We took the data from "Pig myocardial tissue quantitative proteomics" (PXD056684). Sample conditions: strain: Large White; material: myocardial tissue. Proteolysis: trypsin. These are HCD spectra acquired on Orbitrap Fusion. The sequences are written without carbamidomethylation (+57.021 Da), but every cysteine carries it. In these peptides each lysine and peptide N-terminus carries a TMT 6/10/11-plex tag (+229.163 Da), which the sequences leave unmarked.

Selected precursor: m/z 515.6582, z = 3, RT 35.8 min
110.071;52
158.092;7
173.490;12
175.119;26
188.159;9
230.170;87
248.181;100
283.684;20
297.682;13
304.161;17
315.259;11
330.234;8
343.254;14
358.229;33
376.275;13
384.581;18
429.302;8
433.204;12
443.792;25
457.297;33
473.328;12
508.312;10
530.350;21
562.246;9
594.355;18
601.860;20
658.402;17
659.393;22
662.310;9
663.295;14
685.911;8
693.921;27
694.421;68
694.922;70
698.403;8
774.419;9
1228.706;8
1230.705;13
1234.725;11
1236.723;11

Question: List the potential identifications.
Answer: IAKDEGPK (very strong, 99%)

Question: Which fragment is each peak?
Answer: 230.17 [whole tag]; 315.26 [a1]; 343.25 [b1]; 376.28 [y1]; 443.79 [b4++]; 473.33 [y2]; 508.31 [b5++]; 530.35 [y3]; 601.86 [y7++]; 659.39 [y4]; 774.42 [y5]

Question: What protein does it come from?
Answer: ADP/ATP translocase (SLC25A4, A0A4X1VRN7), residues 261 to 268.

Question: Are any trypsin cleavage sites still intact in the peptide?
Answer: Uncut after K3; total 1.